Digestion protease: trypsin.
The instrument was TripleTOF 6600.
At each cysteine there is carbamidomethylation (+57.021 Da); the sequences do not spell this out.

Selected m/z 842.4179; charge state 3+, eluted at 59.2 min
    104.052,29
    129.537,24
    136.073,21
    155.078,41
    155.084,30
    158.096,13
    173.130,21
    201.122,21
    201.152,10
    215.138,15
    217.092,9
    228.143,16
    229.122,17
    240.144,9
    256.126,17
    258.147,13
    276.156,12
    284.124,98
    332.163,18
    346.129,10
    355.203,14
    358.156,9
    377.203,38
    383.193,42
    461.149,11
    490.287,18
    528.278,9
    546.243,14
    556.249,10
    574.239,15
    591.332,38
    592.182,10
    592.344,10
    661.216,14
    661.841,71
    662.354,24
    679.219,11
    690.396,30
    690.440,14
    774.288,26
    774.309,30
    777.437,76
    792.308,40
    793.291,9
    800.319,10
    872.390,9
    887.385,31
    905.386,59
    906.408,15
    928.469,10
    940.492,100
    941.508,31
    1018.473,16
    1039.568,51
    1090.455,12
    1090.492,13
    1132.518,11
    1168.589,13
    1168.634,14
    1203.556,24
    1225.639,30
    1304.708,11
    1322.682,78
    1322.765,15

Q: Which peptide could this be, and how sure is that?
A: ISMSEEDLLNAPGEVYSVTLTEK (high)

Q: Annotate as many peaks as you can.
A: 276.156 y(2) | 377.203 y(3) | 490.287 y(4) | 591.332 y(5) | 690.396 y(6) | 777.437 y(7) | 940.492 y(8) | 1039.568 y(9) | 1168.589 y(10) | 1225.639 y(11) | 1322.682 y(12) | 661.841 y(12)²⁺ | 201.122 b(2) | 332.163 b(3) | 792.308 b(7) | 905.386 b(8) | 1018.473 b(9) | 1132.518 b(10) | 1203.556 b(11) | 258.147 y(2)-H2O | 774.288 b(7)-H2O | 887.385 b(8)-H2O | 173.130 a(2) | 155.084 int(PG) | 215.138 int(TL) | 229.122 int(DL) | 284.124 int(PGE) | 346.129 int(SEE) | 358.156 int(EDL) | 383.193 int(PGEV) | 461.149 int(SEED) | 104.052 immonium M | 136.073 immonium Y | 592.344 y(5) M+1 | 662.354 y(12)²⁺ M+1 | 941.508 y(8) M+1